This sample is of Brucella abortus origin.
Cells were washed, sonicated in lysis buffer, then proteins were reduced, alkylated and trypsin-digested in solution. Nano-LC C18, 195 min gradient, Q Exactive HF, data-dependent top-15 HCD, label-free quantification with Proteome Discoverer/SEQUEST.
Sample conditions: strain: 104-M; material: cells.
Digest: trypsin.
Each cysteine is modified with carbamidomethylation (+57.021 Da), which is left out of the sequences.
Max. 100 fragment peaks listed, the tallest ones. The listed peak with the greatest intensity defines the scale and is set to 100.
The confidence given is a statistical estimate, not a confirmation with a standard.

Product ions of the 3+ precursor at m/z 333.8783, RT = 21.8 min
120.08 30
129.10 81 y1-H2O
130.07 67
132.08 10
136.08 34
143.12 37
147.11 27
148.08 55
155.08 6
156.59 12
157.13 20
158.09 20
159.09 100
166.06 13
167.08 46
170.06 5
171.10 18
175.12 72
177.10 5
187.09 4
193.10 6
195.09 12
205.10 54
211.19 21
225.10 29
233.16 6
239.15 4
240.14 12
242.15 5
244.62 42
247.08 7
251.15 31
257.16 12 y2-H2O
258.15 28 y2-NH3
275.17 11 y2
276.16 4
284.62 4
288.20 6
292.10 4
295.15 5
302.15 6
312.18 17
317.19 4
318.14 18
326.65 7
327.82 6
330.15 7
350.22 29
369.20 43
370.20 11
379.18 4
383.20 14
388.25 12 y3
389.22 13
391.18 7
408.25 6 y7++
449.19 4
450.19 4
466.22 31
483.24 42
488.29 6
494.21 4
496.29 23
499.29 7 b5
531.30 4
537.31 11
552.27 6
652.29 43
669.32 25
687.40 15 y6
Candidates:
1) ALKGELIQK (confidence 90%)
Modifications: none
Chemical formula: C45H82N12O13
Theoretical neutral mass: 998.6124 Da
Error: +0.6 ppm
Intensity explained: 12%
Bond coverage: 5 of 8
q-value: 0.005
Protein: DUF2059 domain-containing protein (BruAb1_1016, Q57DB8)
Protein positions: 62-70
Observed mass: 998.613 Da